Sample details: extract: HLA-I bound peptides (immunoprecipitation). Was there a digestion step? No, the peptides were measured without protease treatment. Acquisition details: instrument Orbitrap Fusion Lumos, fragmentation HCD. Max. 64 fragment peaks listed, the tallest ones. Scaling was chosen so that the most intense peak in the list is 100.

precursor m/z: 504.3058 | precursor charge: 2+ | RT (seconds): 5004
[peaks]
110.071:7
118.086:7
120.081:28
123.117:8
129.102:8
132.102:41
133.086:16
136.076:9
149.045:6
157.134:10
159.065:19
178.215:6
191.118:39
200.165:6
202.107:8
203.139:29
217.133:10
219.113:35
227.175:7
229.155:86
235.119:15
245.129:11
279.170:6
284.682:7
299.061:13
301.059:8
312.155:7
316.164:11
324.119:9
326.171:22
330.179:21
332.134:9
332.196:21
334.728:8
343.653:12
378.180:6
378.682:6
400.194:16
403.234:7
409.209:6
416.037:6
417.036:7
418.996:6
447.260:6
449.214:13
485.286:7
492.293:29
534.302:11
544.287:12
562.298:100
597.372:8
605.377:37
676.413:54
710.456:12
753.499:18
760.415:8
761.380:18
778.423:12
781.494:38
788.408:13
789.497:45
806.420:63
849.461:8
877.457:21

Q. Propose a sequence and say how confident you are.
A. AFLAIFVAR (secure)

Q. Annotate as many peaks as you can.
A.
ion	m/z
y6	676.413
y7	789.497
a2	191.118
y5	605.377
b2	219.113
y4	492.293
imm. F	120.081
b3	332.196
b4	403.234

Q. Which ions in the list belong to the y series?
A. y4, y5, y6 and y7.

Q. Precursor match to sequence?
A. The mass error is +0.7 ppm, as the calculated m/z is 504.3055.

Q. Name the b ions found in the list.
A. b2, b3 and b4.